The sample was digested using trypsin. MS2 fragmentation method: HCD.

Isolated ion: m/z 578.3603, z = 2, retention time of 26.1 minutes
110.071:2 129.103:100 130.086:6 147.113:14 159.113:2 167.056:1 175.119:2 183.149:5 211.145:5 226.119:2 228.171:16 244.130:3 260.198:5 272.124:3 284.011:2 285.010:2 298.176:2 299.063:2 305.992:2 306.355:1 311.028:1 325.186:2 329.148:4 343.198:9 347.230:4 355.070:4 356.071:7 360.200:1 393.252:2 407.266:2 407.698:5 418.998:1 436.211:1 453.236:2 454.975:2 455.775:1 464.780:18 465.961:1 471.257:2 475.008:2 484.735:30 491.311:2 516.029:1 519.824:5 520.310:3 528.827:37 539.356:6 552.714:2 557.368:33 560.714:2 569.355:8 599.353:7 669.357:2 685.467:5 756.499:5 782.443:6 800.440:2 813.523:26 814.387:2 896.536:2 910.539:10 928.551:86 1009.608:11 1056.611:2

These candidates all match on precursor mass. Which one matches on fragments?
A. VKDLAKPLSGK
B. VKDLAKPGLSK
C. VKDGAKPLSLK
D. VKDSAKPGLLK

Option C.

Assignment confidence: 99%
What each peak is: y1-H2O = 129.103; y1-NH3 = 130.086; y1 = 147.113; b2-NH3 = 211.145; b2 = 228.171; internal KD = 244.130; y2 = 260.198; internal PLS = 298.176; b3-H2O = 325.186; b3 = 343.198; y3 = 347.230; y8 2+ = 407.266; y9-H2O 2+ = 455.775; y9 2+ = 464.780; b5 = 471.257; y10-H2O 2+ = 519.824; y10-NH3 2+ = 520.310; y10 2+ = 528.827; y5-H2O = 539.356; y5 = 557.368; precursor-H2O 2+ = 569.355; b6 = 599.353; y6 = 685.467; y7 = 756.499; y8 = 813.523; y9-H2O = 910.539; y9 = 928.551; b10 = 1009.608